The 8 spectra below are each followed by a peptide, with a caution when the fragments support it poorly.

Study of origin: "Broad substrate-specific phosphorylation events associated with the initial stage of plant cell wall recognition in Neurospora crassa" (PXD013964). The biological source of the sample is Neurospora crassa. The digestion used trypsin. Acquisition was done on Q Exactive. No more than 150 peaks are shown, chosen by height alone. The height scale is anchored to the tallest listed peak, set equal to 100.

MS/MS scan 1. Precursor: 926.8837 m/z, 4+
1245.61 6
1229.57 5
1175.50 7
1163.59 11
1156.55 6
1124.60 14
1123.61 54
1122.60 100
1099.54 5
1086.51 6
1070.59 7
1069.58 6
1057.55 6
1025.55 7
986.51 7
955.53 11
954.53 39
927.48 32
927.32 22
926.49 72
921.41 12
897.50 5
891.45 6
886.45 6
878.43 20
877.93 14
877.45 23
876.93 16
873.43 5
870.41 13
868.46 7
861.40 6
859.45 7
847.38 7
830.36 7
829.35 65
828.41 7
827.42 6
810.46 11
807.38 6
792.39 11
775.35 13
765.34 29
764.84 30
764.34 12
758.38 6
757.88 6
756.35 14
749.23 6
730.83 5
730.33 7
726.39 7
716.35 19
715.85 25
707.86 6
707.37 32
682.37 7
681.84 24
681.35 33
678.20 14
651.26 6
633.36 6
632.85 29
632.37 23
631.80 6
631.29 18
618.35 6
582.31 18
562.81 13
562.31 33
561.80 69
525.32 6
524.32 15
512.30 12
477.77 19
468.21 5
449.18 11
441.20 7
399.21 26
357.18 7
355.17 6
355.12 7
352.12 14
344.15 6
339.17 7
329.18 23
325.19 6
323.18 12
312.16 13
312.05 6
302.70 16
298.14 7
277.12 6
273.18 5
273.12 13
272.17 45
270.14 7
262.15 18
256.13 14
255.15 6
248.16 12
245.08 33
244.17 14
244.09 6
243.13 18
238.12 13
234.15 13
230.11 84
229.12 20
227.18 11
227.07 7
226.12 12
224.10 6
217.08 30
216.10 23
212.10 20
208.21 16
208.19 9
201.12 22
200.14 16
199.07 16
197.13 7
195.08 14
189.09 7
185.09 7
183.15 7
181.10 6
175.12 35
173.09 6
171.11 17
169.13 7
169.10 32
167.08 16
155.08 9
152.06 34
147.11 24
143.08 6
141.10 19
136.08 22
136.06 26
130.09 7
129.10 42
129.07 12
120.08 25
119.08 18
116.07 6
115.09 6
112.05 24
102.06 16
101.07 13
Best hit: TQVEDLDNS(+79.97)SDDES(+79.97)DIEAGDSSLPAGSQAVIHSR
Reliability: very low
Next best: TQVEDLDNSS(+79.97)DDES(+79.97)DIEAGDSSLPAGSQAVIHSR, very low; TQVEDLDNS(+79.97)S(+79.97)DDESDIEAGDSSLPAGSQAVIHSR, very low; TQVEDLDNS(+79.97)SDDESDIEAGDS(+79.97)SLPAGSQAVIHSR, very low
Same sequence; the site is what is uncertain.
Precursor neutral mass: 3703.506 Da
Peak assignments (top candidate):
175.12	y1+
262.15	y2+
399.21	y3+
512.30	y4+
810.46	y7+
897.50	y8+
1025.55	y10+
1122.60	y11+
561.80	y11++
618.35	y12++
891.45	y18++
230.11	b2+
329.18	b3+
212.10	b2-H2O+
312.16	b3-NH3+
441.20	b4-NH3+
216.10	int. AGS
226.12	int. PAG
244.09	int. AGD
273.12	int. GSQ
339.17	int. QVE-H2O
344.15	int. VED
357.18	int. QVE
101.07	imm Q
102.06	imm E
562.31	y11++ isotope
562.81	y11++ 2nd isotope
1123.61	y11+ isotope
1124.60	y11+ 2nd isotope

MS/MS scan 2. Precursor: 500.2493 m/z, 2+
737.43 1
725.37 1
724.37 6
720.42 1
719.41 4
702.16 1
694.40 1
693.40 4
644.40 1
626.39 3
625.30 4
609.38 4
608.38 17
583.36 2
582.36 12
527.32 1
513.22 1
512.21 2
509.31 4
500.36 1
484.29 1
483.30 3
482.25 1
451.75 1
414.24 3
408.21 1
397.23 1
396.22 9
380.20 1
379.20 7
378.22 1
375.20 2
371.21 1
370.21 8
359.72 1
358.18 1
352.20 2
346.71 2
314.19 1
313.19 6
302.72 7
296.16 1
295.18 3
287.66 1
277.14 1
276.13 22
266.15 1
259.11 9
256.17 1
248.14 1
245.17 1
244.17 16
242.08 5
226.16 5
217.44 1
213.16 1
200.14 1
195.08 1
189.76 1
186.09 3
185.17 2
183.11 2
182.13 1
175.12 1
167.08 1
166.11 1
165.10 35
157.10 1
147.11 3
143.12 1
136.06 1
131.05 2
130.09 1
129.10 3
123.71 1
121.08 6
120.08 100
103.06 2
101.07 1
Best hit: FQVITS(+79.97)PK
Reliability: high
Modified residues: phosphorylation on S6
Chemical formula: C43H71N10O15P
Intensity explained: 55%
Protein's organism: Neurospora crassa
Precursor neutral mass: 998.484 Da
Residues whose order the peaks leave open: F1-Q2, T5-S6
Peak assignments:
147.11	y1+
244.17	y2+
512.21	y4+
625.30	y5+
724.37	y6+
276.13	b2+
375.20	b3+
129.10	y1-H2O+
130.09	y1-NH3+
226.16	y2-H2O+
313.19	y3-H3PO4+
414.24	y4-H3PO4+
527.32	y5-H3PO4+
626.39	y6-H3PO4+
259.11	b2-NH3+
358.18	b3-NH3+
248.14	a2+
185.17	int. VI-CO
213.16	int. VI
101.07	imm Q
120.08	imm F
121.08	imm F isotope
245.17	y2+ isotope
277.14	b2+ isotope
314.19	y3-H3PO4+ isotope
513.22	y4+ isotope
725.37	y6+ isotope

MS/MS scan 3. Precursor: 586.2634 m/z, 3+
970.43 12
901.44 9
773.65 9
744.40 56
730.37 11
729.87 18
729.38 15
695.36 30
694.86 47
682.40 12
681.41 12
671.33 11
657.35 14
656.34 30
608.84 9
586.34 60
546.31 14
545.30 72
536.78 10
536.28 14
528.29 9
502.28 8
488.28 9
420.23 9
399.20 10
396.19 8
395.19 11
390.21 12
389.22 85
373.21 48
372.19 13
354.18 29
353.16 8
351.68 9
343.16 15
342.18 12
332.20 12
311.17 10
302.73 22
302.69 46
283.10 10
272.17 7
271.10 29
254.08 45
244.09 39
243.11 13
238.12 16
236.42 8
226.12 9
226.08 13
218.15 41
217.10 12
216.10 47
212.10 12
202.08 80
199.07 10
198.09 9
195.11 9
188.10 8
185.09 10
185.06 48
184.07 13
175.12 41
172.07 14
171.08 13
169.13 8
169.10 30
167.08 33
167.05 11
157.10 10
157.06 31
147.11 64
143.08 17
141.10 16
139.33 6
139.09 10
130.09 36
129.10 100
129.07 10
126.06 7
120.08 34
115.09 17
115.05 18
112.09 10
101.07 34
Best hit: SNS(+79.97)PSRFNGGQGVGNAK
Reliability: high
Modified residues: phosphorylation on S3
Chemical formula: C68H110N25O28P
Intensity explained: 47%
Protein's organism: Neurospora crassa
Precursor neutral mass: 1755.768 Da
Residues whose order the peaks leave open: S1-N2, P4-F7, N8-Q11
Peak assignments:
147.11	y1+
218.15	y2+
332.20	y3+
389.22	y4+
195.11	y4++
488.28	y5+
545.30	y6+
901.44	y10+
694.86	y14++
202.08	b2+
129.10	y1-H2O+
130.09	y1-NH3+
372.19	y4-NH3+
656.34	y7-NH3+
729.38	y15-H3PO4++
184.07	b2-H2O+
185.06	b2-NH3+
271.10	b3-H3PO4+
243.11	int. GGQ
342.18	int. GQGV
101.07	imm Q
112.09	imm R-NH3
120.08	imm F
546.31	y6+ isotope
695.36	y14++ isotope
729.87	y15-H3PO4++ isotope
730.37	y15-H3PO4++ 2nd isotope

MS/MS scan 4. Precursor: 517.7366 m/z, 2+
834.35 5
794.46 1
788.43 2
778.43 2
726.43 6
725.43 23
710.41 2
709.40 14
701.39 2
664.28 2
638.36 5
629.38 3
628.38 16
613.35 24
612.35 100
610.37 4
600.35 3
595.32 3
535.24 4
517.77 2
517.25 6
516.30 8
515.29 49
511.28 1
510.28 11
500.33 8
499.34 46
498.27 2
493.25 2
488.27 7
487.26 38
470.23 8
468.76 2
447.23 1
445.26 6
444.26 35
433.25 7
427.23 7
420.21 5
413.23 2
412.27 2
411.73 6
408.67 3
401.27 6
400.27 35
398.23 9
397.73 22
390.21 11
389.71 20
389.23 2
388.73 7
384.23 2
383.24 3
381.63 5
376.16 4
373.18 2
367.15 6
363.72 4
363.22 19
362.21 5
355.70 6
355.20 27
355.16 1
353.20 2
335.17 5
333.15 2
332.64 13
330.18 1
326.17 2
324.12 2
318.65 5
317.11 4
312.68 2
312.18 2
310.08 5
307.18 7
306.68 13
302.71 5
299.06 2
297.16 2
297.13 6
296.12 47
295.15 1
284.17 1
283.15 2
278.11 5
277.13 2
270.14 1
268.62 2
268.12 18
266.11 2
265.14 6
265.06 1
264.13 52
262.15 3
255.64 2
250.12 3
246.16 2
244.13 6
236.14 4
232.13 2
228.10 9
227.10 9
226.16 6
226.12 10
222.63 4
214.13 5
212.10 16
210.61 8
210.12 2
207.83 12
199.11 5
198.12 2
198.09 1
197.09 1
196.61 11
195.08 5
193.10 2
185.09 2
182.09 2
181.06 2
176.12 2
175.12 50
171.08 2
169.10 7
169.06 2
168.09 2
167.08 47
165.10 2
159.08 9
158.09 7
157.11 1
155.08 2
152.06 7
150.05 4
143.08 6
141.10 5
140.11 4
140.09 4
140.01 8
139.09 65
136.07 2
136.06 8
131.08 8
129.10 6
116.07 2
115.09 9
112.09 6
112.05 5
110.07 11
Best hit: SAS(+79.97)PPAPTAR
Reliability: high
Modified residues: phosphorylation on S3
Chemical formula: C40H68N13O17P
Intensity explained: 33%
Protein's organism: Neurospora crassa
Precursor neutral mass: 1033.459 Da
Residues whose order the peaks leave open: S1-A2, P7-T8
Peak assignments:
175.12	y1+
246.16	y2+
444.26	y4+
515.29	y5+
612.35	y6+
306.68	y6++
709.40	y7+
355.20	y7++
159.08	b2+
157.11	y1-H2O+
158.09	y1-NH3+
330.18	y3-NH3+
427.23	y4-NH3+
498.27	y5-NH3+
595.32	y6-NH3+
778.43	y8-H3PO4+
389.71	y8-H3PO4++
228.10	b3-H3PO4+
131.08	a2+
270.14	int. APT
112.09	imm R-NH3
176.12	y1+ isotope
307.18	y6++ isotope
355.70	y7++ isotope
390.21	y8-H3PO4++ isotope
445.26	y4+ isotope
516.30	y5+ isotope
613.35	y6+ isotope
710.41	y7+ isotope

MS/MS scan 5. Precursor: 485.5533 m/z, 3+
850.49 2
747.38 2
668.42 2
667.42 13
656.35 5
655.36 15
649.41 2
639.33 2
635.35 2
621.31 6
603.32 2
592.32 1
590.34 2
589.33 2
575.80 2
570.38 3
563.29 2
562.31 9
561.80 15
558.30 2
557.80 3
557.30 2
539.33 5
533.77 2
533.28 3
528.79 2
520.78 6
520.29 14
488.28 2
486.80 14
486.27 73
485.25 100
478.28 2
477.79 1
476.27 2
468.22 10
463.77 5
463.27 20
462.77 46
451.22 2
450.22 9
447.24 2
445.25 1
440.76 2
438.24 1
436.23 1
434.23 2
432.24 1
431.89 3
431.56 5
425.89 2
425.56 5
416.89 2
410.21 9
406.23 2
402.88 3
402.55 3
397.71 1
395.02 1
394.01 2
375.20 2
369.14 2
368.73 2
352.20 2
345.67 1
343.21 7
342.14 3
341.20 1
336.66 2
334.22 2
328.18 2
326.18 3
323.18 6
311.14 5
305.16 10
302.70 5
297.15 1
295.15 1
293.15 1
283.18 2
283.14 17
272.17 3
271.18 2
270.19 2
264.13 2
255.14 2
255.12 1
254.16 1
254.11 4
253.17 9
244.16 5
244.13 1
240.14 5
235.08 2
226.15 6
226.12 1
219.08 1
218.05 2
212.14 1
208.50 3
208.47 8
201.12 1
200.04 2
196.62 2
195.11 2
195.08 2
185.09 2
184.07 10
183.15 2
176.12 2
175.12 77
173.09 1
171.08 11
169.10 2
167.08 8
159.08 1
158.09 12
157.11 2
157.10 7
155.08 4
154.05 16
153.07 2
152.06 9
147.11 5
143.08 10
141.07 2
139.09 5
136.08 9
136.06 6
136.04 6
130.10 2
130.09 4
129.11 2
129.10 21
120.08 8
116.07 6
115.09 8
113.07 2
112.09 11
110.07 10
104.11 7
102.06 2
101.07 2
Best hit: SM(+15.99)T(+79.97)DLRPNTPAR
Reliability: fairly high
Modified residues: oxidation on M2 and phosphorylation on T3
Chemical formula: C55H96N19O23PS
Intensity explained: 29%
Protein's organism: Neurospora crassa
Precursor neutral mass: 1453.638 Da
Residues whose order the peaks leave open: S1-M2, P7-T9, P10-A11
Peak assignments:
175.12	y1+
343.21	y3+
655.36	y6+
328.18	y6++
406.23	y7++
462.77	y8++
520.29	y9++
235.08	b2+
157.11	y1-H2O+
158.09	y1-NH3+
326.18	y3-NH3+
397.71	y7-NH3++
561.80	y10-H3PO4++
171.08	b2-CH4SO+
112.09	imm R-NH3
129.11	imm R
176.12	y1+ isotope
463.27	y8++ isotope
463.77	y8++ 2nd isotope
520.78	y9++ isotope
562.31	y10-H3PO4++ isotope

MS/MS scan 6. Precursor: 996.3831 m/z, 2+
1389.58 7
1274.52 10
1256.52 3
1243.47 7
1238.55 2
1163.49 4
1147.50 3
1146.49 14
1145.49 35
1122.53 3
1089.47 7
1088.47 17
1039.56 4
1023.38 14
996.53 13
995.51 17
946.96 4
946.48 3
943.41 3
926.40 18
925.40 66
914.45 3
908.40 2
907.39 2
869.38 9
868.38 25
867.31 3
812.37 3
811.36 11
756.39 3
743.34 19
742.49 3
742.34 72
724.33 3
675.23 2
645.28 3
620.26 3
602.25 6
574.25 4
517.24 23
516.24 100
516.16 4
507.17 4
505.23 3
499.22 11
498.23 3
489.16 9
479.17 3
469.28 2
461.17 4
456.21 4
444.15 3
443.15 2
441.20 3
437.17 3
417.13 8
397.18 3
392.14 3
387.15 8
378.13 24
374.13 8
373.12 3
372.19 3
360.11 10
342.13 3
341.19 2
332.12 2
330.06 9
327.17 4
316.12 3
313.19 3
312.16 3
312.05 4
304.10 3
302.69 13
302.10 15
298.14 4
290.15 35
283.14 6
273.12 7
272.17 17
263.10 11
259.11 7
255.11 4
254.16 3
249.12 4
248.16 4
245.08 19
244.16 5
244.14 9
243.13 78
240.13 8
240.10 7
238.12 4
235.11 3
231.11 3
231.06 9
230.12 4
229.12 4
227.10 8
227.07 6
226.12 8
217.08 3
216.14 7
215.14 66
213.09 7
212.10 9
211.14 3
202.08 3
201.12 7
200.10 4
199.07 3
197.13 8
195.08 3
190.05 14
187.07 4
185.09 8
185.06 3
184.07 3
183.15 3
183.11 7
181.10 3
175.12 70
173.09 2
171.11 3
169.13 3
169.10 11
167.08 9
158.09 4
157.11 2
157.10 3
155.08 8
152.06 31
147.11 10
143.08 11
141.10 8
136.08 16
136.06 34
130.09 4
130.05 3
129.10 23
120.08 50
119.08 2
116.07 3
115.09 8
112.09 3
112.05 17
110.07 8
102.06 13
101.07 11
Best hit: LEFDDEGYGGS(+79.97)PEPEDR
Reliability: high
Modified residues: phosphorylation on S11
Chemical formula: C81H115N20O37P
Intensity explained: 63%
Protein's organism: Neurospora crassa
Precursor neutral mass: 1990.752 Da
Residues whose order the peaks leave open: L1-E2, F3-D4, G7-Y8, G9-S11, P14-E15
Peak assignments:
175.12	y1+
290.15	y2+
516.24	y4+
645.28	y5+
742.34	y6+
1023.38	y9+
1243.47	y11+
243.13	b2+
505.23	b4+
620.26	b5+
157.11	y1-H2O+
158.09	y1-NH3+
273.12	y2-NH3+
498.23	y4-H2O+
499.22	y4-NH3+
724.33	y6-H2O+
811.36	y7-H3PO4+
868.38	y8-H3PO4+
925.40	y9-H3PO4+
1088.47	y10-H3PO4+
1145.49	y11-H3PO4+
1274.52	y12-H3PO4+
372.19	b3-H2O+
602.25	b5-H2O+
215.14	a2+
187.07	int. EG
217.08	int. DE-CO
227.07	int. DE-H2O
227.10	int. PE
231.06	int. DD
235.11	int. FD-CO
245.08	int. DE
263.10	int. FD
302.10	int. DEG
342.13	int. PED
360.11	int. DDE
374.13	int. EFD-H2O
378.13	int. FDD
392.14	int. EFD
417.13	int. DDEG
507.17	int. EFDD
102.06	imm E
112.09	imm R-NH3
120.08	imm F
136.08	imm Y
216.14	a2+ isotope
244.14	b2+ isotope
517.24	y4+ isotope
743.34	y6+ isotope
812.37	y7-H3PO4+ isotope
869.38	y8-H3PO4+ isotope
926.40	y9-H3PO4+ isotope
1089.47	y10-H3PO4+ isotope
1146.49	y11-H3PO4+ isotope
1147.50	y11-H3PO4+ 2nd isotope

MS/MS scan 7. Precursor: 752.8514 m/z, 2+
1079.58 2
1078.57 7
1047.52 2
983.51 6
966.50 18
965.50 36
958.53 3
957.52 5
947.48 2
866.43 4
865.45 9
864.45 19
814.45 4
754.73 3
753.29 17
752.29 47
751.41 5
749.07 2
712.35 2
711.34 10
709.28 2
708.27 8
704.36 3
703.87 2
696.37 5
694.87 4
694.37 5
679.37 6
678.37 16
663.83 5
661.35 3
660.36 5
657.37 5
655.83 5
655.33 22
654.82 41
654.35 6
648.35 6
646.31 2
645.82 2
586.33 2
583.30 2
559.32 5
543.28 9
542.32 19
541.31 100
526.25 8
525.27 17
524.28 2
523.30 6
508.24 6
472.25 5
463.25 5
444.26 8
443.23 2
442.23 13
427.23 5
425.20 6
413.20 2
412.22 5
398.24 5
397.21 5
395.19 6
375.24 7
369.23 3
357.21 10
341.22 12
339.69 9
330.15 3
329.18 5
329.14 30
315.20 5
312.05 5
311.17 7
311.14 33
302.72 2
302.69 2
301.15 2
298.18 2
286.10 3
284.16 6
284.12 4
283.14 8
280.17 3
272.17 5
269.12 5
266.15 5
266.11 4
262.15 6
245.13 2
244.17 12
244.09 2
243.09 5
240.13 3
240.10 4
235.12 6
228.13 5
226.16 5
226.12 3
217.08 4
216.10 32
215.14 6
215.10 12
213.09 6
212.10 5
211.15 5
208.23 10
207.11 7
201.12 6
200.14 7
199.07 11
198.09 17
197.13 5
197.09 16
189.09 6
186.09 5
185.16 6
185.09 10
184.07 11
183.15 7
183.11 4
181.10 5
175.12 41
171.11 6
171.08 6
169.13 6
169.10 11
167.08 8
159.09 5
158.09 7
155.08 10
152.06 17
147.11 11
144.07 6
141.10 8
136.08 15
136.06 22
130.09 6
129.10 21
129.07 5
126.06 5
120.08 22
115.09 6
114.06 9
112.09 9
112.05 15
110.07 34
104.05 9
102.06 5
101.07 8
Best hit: (+42.01)-ATNITWHPS(+79.97)LSR
Reliability: high
Modified residues: acetylation on the N-terminus and phosphorylation on S9
Chemical formula: C63H98N19O22P
Intensity explained: 46%
Protein's organism: Neurospora crassa
Precursor neutral mass: 1503.688 Da
Residues whose order the peaks leave open: W6-S9
Peak assignments:
175.12	y1+
262.15	y2+
375.24	y3+
114.06	b1+
215.10	b2+
329.14	b3+
442.23	b4+
543.28	b5+
158.09	y1-NH3+
245.13	y2-NH3+
444.26	y4-H3PO4+
541.31	y5-H3PO4+
678.37	y6-H3PO4+
339.69	y6-H3PO4++
864.45	y7-H3PO4+
965.50	y8-H3PO4+
1078.57	y9-H3PO4+
197.09	b2-H2O+
311.14	b3-H2O+
425.20	b4-NH3+
525.27	b5-H2O+
526.25	b5-NH3+
711.34	b6-H2O+
301.15	a3+
703.87	p-H3PO4++
183.11	int. LS-H2O
197.13	int. IT-H2O
198.09	int. TN-H2O
200.14	int. NI-CO
201.12	int. LS
215.14	int. IT
216.10	int. TN
228.13	int. NI
235.12	int. HP
311.17	int. TNI-H2O
329.18	int. TNI
110.07	imm H
112.09	imm R-NH3
159.09	imm W
330.15	b3+ isotope
443.23	b4+ isotope
542.32	y5-H3PO4+ isotope
679.37	y6-H3PO4+ isotope
712.35	b6-H2O+ isotope
865.45	y7-H3PO4+ isotope
966.50	y8-H3PO4+ isotope
1079.58	y9-H3PO4+ isotope

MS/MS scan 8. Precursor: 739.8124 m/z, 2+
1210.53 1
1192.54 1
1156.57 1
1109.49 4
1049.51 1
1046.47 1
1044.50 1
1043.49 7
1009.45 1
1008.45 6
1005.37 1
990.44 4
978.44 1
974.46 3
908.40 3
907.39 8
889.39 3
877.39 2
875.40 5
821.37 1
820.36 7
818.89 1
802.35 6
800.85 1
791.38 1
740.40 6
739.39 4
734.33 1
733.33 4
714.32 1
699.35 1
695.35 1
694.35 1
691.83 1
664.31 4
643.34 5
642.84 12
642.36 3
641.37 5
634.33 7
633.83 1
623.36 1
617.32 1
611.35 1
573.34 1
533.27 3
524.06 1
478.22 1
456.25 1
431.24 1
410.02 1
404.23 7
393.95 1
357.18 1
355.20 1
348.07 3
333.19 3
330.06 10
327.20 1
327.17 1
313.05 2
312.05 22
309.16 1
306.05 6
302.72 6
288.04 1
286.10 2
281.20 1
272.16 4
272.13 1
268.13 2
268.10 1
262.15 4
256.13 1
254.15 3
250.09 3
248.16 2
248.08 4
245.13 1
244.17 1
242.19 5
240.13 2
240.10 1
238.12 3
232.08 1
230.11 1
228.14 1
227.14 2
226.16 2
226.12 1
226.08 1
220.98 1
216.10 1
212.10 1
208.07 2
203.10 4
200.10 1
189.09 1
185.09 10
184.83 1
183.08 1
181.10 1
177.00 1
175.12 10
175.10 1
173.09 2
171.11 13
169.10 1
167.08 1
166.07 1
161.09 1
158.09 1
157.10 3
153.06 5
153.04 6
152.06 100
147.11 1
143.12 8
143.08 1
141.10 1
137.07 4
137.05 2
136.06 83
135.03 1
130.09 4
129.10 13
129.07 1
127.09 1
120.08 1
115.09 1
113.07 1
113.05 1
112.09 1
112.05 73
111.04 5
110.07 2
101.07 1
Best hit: VATTTSSS(+79.97)MEAASR
Reliability: low
Next best: VATTTSS(+79.97)SMEAASR, very low; VATTTS(+79.97)SSMEAASR, very low
Same sequence; the site is what is uncertain.
Protein's organism: Neurospora crassa
Precursor neutral mass: 1477.610 Da
Peak assignments (top candidate):
175.12	y1+
262.15	y2+
333.19	y3+
404.23	y4+
533.27	y5+
664.31	y6+
1005.37	y9+
171.11	b2+
272.16	b3+
158.09	y1-NH3+
245.13	y2-NH3+
733.33	y7-H3PO4+
820.36	y8-H3PO4+
907.39	y9-H3PO4+
1008.45	y10-H3PO4+
1109.49	y11-H3PO4+
1210.53	y12-H3PO4+
254.15	b3-H2O+
355.20	b4-H2O+
456.25	b5-H2O+
143.12	a2+
244.17	a3+
112.09	imm R-NH3
734.33	y7-H3PO4+ isotope
821.37	y8-H3PO4+ isotope
908.40	y9-H3PO4+ isotope
1009.45	y10-H3PO4+ isotope